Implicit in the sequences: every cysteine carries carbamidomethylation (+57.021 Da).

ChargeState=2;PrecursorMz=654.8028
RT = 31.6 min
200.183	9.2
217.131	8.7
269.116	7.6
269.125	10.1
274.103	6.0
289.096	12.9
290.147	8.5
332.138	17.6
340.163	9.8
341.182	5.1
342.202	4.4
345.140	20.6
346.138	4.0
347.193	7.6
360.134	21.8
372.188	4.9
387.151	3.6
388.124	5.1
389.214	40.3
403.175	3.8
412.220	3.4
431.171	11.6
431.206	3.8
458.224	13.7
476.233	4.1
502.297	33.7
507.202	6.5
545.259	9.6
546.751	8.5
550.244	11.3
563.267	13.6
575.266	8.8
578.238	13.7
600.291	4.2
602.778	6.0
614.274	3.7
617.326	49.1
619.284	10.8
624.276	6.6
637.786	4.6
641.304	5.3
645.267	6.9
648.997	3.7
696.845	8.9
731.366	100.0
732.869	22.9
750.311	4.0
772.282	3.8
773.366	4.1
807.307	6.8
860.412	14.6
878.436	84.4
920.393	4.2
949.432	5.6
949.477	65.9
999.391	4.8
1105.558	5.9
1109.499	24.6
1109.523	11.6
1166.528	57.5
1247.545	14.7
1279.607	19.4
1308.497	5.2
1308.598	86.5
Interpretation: AAGCAFNDIVDR
Est. probability: 99%
Runners-up: nothing close
Modifications: only the fixed ones
Elemental formula: C54H85N17O19S
Calculated monoisotopic mass: 1307.5928 Da
Precursor error: -1.4 ppm
Explained intensity: 67%
Cleavages seen: 10 of 11
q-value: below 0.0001
Protein match: 4-hydroxybenzoate octaprenyltransferase (ubiA, A0A0H3CBU3)
Protein positions: 82-93
Taxon: Caulobacter vibrioides
Matched peaks: AGC internal at 289.096 | y2 at 290.147 | a4 at 332.138 | b4 at 360.134 | y3-NH3 at 372.188 | y3 at 389.214 | a5 at 403.175 | b5 at 431.171 | y7-NH3++ at 431.206 | y4 at 502.297 | a6 at 550.244 | b6 at 578.238 | y5 at 617.326 | y11++ at 619.284 | y6 at 731.366 | b8 at 807.307 | y7 at 878.436 | b9 at 920.393 | y8 at 949.477 | y9 at 1109.499 | y10 at 1166.528 | precursor at 1308.598
Further peaks fit a co-eluting peptide: LIDSAALSSGDKELSEAEK/3 at m/z 655.00, with b3 at 342.202 | y3 at 347.193 | y4 at 476.233 | y5 at 563.267 | y12 at 1279.607

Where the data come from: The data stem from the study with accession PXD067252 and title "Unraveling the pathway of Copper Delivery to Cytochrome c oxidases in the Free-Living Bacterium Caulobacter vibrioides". The sample was sourced from Caulobacter vibrioides NA1000. Conditions of this sample: strain: NA1000; material: whole cells. The proteins were cleaved with trypsin. Data acquired on timsTOF Pro.